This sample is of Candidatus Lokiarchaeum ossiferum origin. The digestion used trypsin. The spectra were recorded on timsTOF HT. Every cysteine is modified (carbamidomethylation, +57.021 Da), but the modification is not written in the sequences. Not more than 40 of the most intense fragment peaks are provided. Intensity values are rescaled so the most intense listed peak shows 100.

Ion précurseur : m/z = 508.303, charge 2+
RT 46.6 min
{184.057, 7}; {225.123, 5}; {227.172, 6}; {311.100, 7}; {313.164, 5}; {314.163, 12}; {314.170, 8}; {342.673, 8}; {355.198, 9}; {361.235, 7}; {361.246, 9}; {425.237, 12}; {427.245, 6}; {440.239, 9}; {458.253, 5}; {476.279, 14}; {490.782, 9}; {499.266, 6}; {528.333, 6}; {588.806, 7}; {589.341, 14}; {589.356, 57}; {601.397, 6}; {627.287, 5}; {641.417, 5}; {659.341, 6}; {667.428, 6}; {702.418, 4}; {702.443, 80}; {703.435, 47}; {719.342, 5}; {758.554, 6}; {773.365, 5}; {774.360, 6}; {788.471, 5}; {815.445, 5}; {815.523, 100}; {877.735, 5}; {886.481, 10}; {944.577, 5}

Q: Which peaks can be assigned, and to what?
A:
b3 314.170
y3 361.246
y4-H2O 458.253
y4 476.279
y5 589.356
y6 702.443
y7 815.523
y8 944.577

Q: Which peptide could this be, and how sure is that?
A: AELLIDTLK
Match confidence: 99%